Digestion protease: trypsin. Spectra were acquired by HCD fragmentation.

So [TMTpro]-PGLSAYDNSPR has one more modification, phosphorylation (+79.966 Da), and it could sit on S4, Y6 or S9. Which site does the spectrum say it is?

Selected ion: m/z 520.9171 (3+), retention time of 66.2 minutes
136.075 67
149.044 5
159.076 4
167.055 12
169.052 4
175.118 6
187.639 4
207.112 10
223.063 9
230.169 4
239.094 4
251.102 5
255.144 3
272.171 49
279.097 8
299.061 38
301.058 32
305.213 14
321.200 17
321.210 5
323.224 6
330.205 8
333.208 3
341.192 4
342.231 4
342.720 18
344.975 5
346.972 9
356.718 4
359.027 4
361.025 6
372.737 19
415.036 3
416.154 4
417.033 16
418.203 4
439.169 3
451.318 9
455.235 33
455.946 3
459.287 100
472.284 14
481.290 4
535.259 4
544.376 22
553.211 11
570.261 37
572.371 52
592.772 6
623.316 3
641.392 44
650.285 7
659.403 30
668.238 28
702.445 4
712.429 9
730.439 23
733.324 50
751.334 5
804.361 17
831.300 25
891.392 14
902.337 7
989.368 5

The modification resides on S9; written in full, [TMTpro]-PGLSAYDNS[Phospho]PR. Fits S9, not Y6: y3 at 439.169, y4 at 553.211 and y5 at 668.238. Evidence: b4 at 659.403, y5 at 668.238 and y6 at 831.300. Fits S9. Does not fit S4.

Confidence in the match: very high, 99%
Annotated peaks:
- y1, 175.118
- y2, 272.171
- y3, 439.169
- y4, 553.211
- y5, 668.238
- y6, 831.300
- y6 2+, 416.154
- y7, 902.337
- y8, 989.368
- b2, 459.287
- b3, 572.371
- b4, 659.403
- b5, 730.439
- y2-NH3, 255.144
- y3-H3PO4, 341.192
- y4-H3PO4, 455.235
- y5-H3PO4, 570.261
- y6-H3PO4, 733.324
- y7-H3PO4, 804.361
- y8-H3PO4, 891.392
- b4-H2O, 641.392
- b5-H2O, 712.429
- a3, 544.376
- a5, 702.445
- SA internal, 159.076
- YD-CO internal, 251.102
- YD internal, 279.097
- Y immonium, 136.075
- intact tag, 305.213